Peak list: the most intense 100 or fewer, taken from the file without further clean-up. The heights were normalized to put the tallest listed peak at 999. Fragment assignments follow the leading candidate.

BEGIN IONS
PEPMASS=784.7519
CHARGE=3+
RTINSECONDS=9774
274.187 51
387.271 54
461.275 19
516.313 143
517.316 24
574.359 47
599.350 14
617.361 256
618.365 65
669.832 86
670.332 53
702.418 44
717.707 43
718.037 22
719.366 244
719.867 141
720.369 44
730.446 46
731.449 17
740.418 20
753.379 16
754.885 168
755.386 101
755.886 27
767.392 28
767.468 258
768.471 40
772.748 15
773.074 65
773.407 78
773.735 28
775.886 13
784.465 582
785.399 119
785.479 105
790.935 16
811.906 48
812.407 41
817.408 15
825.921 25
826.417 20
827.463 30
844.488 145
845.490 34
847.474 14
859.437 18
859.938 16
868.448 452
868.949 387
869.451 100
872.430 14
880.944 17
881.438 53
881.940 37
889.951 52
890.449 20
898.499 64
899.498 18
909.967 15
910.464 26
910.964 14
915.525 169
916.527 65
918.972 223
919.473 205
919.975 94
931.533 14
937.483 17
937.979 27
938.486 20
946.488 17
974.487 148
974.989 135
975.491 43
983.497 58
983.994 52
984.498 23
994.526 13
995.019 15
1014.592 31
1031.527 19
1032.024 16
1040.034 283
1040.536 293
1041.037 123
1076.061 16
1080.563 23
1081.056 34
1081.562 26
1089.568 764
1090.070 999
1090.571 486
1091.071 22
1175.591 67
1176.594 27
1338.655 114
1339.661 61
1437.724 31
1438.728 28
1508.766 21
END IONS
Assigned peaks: 274.187 (y2), 387.271 (y3), 516.313 (y4), 617.361 (y5), 730.446 (y6), 844.488 (y7), 915.525 (y8), 1014.592 (y9), 825.921 (y14 2+), 889.951 (y15 2+), 946.488 (y16 2+), 461.275 (b4), 574.359 (b5), 702.418 (b6), 1175.591 (b10), 1338.655 (b11), 1437.724 (b12), 1508.766 (b13), 599.350 (y5-H2O), 827.463 (y7-NH3), 898.499 (y8-NH3), 753.379 (y13-NH3 2+), 817.408 (y14-NH3 2+), 880.944 (y15-H2O 2+), 881.438 (y15-NH3 2+), 937.483 (y16-H2O 2+), 937.979 (y16-NH3 2+), 517.316 (y4 iso1), 618.365 (y5 iso1), 731.449 (y6 iso1), 826.417 (y14 2+ iso1), 845.490 (y7 iso1), 881.940 (y15-NH3 2+ iso1), 890.449 (y15 2+ iso1), 899.498 (y8-NH3 iso1), 916.527 (y8 iso1), 938.486 (y16-NH3 2+ iso1), 1176.594 (b10 iso1), 1339.661 (b11 iso1), 1438.728 (b12 iso1)
Possible identities:
1. LAYLLQQTDEYVANLTELVR (prob. 99%)
Modified residues: none; Molecular formula: C106H170N26O34; Mass error: -1.4 ppm; Matched intensity: 21%; Bond coverage: 12 of 19; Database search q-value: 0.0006; Source protein: SWI/SNF-related matrix-associated actin-dependent regulator of chromatin subfamily A member 4 (Smarca4, Q3TKT4); Residues: 550-569; Organism: Mus musculus; Precursor neutral mass: 2351.234 Da; Order taken from the database: L1-L4, Q7-E10, V19-R20

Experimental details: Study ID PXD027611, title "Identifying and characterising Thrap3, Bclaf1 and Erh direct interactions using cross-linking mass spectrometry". Taxon: Mus musculus. Sample conditions: strain: mouse embryonic stem cells; material: nuclear extract; treatment: DSSO cross-linking; extract: anti-ARID1A immunoprecipitation, high-pH reversed-phase fractionated. The peptides result from digestion with trypsin. Instrument and fragmentation method: Orbitrap Fusion Lumos, CID.